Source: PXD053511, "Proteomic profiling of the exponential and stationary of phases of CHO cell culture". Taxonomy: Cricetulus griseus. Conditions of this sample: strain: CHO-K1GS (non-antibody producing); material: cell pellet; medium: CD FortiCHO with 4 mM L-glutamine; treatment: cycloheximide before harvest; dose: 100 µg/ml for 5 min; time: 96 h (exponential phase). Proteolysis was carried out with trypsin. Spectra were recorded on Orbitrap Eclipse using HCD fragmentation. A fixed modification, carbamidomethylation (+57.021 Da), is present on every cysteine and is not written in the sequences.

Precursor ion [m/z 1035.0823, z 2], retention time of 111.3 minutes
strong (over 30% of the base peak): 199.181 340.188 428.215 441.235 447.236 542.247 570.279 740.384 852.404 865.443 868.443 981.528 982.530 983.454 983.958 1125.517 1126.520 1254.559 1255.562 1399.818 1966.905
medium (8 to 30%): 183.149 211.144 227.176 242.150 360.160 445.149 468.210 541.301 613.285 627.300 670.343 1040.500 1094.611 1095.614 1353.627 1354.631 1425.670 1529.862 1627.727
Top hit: DALGALEPVLTSQNILSISK
Est. probability: 0.60
Other candidates: n/a
Neutral mass: 2068.150 Da
Assigned peaks: 428.22 is b5; 541.30 is b6; 670.34 is b7; 1399.82 is y13